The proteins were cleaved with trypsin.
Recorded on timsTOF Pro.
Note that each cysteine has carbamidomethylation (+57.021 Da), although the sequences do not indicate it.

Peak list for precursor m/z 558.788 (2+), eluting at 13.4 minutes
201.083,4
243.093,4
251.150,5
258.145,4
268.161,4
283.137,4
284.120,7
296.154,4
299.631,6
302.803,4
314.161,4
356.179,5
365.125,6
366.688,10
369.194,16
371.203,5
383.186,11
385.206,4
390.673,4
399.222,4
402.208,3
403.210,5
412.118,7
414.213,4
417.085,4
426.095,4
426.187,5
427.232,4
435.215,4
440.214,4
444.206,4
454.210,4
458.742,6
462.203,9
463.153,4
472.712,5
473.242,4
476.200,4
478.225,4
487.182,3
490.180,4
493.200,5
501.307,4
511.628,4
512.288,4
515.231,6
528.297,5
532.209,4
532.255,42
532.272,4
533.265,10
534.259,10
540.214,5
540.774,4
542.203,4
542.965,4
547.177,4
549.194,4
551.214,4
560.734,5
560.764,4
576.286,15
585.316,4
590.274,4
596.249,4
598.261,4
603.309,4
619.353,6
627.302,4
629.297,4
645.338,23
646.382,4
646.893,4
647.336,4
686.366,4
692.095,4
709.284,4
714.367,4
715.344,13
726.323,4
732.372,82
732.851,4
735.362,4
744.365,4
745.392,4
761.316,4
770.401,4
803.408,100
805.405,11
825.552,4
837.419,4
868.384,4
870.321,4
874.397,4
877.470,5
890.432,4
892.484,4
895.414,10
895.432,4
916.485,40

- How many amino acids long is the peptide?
  Residues: 10.

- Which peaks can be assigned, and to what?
  y(3) +HGR = 369.194, y(4) +Y = 532.255, y(5) +L = 645.338, y(6) +S = 732.372, y(6)²⁺ = 366.688, y(7) +A = 803.408, y(7)²⁺ = 402.208, y(8) +L = 916.485, y(8)²⁺ = 458.742, b(2) +AE = 201.083, b(3) +L = 314.161, b(4) +A = 385.206, b(6) +SL = 585.316, y(4)-NH3 = 515.231, y(6)-H2O = 714.367, y(6)-NH3 = 715.344, b(3)-H2O = 296.154, ASLY internal = 435.215

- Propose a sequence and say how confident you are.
  AELASLYHGR (prob. 0.99)

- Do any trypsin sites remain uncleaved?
  Missed cleavages: none.

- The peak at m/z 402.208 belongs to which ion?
  Ion: y(7)²⁺. m/z: 402.208. Corresponds to the last 7 residues (ASLYHGR), charge 2+.